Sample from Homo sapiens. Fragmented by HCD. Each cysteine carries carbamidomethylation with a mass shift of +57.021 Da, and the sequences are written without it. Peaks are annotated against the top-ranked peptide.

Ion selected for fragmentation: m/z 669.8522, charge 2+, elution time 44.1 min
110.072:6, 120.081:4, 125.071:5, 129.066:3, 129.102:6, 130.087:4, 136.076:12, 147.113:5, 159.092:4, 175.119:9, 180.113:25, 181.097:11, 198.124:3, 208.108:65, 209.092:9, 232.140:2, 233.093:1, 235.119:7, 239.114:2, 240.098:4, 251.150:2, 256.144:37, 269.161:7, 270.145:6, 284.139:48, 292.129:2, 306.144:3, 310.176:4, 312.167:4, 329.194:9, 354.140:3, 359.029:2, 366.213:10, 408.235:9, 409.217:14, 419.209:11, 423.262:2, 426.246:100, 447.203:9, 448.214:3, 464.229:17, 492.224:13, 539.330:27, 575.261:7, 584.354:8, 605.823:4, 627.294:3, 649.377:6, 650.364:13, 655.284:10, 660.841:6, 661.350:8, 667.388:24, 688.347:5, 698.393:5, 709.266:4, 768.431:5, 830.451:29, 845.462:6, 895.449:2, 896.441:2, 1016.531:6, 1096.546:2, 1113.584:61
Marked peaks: 136.076 Imm-Y; 159.092 Imm-W; 175.119 y1; 198.124 a2; 208.108 b2-H2O; 209.092 b2-NH3; 232.140 y2; 256.144 int. PW-CO; 284.139 int. PW; 292.129 int. YQ; 306.144 b3-NH3; 312.167 y3-NH3; 329.194 y3; 408.235 y4-H2O; 409.217 y4-NH3; 426.246 y4; 447.203 int. PWY; 492.224 b4-NH3; 539.330 y5; 575.261 int. PWYQ; 605.823 y10^2; 650.364 y6-NH3; 655.284 b5-NH3; 660.841 parent-H2O^2; 667.388 y6; 688.347 int. PWYQL; 830.451 y7; 895.449 b7-H2O; 1016.531 y8; 1113.584 y9
Putative peptide: QPPWYQLPPGR
How sure: 99%
Elemental formula: C64H91N17O15
Theoretical neutral mass: 1337.6881 Da
Explained intensity: 73%
Backbone bonds with an ion: 10 of 10
Source protein: Leukocyte receptor cluster member 1 (LENG1, Q96BZ8)
Residues: 127-137
Organism: Homo sapiens
Neutral mass: 1337.690 Da
Order not fixed by the main ion series: none